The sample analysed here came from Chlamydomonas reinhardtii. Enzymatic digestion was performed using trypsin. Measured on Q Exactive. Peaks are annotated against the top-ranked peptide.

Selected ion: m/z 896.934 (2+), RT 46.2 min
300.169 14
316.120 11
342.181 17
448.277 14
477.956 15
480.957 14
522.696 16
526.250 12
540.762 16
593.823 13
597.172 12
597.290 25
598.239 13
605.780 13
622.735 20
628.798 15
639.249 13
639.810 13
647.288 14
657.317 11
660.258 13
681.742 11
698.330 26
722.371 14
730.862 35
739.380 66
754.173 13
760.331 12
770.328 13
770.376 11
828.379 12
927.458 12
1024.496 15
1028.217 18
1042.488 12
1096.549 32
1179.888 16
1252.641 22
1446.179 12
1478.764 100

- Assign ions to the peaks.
  526.250: y(4), 597.290: y(5), 698.330: y(6), 1096.549: y(10), 1252.641: y(12), 739.380: y(14) 2+, 598.239: b(6), 1024.496: b(10), 730.862: y(14)-NH3 2+

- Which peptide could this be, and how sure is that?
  {"DAEPQGVDLVATAYTDK": 0.99}

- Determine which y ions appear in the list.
  y4, y5, y6, y10, y12 and y14.

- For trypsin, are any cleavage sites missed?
  Zero missed sites.

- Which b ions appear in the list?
  b6 and b10.

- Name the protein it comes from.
  Cilia- and flagella-associated protein 65 (CFAP65, A8JFU2), residues 427 to 443 (other genes whose proteins hold it: 1).